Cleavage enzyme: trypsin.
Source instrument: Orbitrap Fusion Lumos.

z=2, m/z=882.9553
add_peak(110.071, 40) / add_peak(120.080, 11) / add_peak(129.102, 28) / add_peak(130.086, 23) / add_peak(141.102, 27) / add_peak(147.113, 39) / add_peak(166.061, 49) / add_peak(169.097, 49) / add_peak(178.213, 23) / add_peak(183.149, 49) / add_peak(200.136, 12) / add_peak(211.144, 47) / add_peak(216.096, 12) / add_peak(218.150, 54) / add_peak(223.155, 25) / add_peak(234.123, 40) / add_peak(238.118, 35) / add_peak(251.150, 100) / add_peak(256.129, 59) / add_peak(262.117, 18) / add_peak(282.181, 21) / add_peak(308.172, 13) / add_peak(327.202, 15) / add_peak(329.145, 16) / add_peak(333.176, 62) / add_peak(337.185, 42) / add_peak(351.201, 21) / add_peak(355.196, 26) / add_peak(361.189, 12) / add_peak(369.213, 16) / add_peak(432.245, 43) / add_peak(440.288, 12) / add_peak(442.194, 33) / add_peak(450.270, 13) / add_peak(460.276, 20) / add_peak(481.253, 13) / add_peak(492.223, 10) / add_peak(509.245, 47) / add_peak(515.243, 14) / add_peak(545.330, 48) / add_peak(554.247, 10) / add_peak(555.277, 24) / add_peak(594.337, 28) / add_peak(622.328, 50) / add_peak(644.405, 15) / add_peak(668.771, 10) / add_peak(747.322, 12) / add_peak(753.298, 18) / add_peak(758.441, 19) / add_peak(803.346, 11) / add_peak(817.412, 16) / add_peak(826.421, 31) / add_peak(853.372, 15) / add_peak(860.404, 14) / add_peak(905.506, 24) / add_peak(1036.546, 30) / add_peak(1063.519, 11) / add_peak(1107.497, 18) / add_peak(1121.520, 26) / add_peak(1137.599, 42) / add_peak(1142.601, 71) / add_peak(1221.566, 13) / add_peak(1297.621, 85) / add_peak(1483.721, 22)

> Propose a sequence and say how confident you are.
IPASVC(+57.02)TMFNVLVDAK
Estimated confidence: firm

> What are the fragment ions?
F immonium 120.080
y1-H2O 129.102
y1-NH3 130.086
PA-CO internal 141.102
y1 147.113
PA internal 169.097
a2 183.149
b2 211.144
y2 218.150
FN-CO internal 234.123
PAS-H2O internal 238.118
PAS internal 256.129
FN internal 262.117
b3 282.181
NVL internal 327.202
y3 333.176
b4-H2O 351.201
PASV internal 355.196
FNV internal 361.189
b4 369.213
y4 432.245
b5-H2O 450.270
y5 545.330
y6 644.405
y7 758.441
y15-H2O++ 817.412
y15++ 826.421
b8 860.404
y8 905.506
y9 1036.546
b10 1121.520
y10 1137.599
y11 1297.621
y13 1483.721

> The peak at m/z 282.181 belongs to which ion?
m/z 282.181 is labelled b3, which refers to the first 3 residues (IPA), charge 1+.

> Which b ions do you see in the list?
b2, b3, b4, b8 and b10.